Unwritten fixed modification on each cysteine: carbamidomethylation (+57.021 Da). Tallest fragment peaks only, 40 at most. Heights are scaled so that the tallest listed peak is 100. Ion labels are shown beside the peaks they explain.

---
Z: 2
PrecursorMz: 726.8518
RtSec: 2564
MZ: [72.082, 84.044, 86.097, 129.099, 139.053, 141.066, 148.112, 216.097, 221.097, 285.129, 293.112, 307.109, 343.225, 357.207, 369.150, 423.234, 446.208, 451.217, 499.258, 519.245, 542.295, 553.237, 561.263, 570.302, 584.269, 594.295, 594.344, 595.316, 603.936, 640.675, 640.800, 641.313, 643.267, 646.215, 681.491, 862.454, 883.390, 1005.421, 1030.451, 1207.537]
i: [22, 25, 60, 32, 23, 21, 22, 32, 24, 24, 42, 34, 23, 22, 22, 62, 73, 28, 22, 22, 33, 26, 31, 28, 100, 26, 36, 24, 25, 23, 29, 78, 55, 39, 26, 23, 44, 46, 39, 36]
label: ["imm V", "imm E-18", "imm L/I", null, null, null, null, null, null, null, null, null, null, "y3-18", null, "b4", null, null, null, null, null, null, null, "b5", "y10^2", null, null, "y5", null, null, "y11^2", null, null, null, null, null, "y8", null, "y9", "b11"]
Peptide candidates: {"TALHFACGYGEVK": "firm"}
Molecular formula: C65H97N17O19S
Precursor error: +1.6 ppm
Explained intensity: 35%
Bond coverage: 6 of 12
Precursor neutral mass: 1451.689 Da
Order taken from the database: T1-A2, A6-G8, Y9-E11, V12-K13

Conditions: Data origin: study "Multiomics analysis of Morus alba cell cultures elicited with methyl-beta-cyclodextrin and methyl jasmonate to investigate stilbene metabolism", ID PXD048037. This one is from Morus alba. Sample conditions: material: suspension culture cells; extract: total protein, phenol extraction, tryptic digest; time: 24 h. The protease used was trypsin. Fragmentation by CID; spectra measured on 6550 iFunnel Q-TOF LC/MS.